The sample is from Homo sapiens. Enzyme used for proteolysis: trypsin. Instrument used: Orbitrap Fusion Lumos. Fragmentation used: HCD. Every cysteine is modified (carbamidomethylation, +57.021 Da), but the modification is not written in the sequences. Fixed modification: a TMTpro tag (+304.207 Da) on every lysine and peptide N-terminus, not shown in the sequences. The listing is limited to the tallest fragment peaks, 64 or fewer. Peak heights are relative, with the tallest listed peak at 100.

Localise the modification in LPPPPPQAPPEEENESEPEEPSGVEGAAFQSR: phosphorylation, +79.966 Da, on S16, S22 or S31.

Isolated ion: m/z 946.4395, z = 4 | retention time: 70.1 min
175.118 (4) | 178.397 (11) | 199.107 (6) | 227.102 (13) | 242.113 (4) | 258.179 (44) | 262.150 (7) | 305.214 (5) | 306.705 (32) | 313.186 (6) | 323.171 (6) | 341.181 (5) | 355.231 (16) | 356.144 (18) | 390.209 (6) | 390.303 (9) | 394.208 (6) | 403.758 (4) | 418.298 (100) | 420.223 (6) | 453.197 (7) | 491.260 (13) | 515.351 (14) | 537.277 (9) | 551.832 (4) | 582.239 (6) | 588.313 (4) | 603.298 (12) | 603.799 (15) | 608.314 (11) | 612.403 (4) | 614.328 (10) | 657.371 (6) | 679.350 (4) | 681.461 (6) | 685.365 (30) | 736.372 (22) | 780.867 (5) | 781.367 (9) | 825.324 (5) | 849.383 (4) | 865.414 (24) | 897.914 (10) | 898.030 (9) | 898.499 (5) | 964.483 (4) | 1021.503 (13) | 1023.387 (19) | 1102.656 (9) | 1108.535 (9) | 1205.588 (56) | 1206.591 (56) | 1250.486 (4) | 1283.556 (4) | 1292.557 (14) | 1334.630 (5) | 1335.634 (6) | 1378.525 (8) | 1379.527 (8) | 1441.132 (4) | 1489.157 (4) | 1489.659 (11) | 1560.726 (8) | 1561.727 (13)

Modification at S16 explains y12++ at 603.298, y11 at 1108.535 and y12 at 1205.588; modification at S22 does not. The signal assigned to y7 at 736.372, y8 at 865.414 and y12 at 1205.588 is compatible with S16 and not with S31. It is on S16, making the peptide LPPPPPQAPPEEENES[+79.9663]EPEEPSGVEGAAFQSR.

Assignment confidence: confident
Labelled peaks:
175.118  y1
262.150  y2
390.209  y3
537.277  y4
608.314  y5
679.350  y6
736.372  y7
865.414  y8
964.483  y9
1021.503  y10
1108.535  y11
1205.588  y12
603.298  y12++
1334.630  y13
1560.726  y15
780.867  y15++
418.298  b1
515.351  b2
612.403  b3
1102.656  b8
390.303  a1
199.107  internal-PE-CO
227.102  internal-PE
242.113  internal-PSG
323.171  internal-PPQ
341.181  internal-PSGV
356.144  internal-PEE
394.208  internal-PPQA
420.223  internal-PPPQ
453.197  internal-PPEE
491.260  internal-PPPQA
582.239  internal-PPEEE
588.313  internal-PPPPQA
614.328  internal-PPPPPQ
305.214  whole tag
603.799  y12++ isotope
781.367  y15++ isotope
1206.591  y12 isotope
1335.634  y13 isotope
1561.727  y15 isotope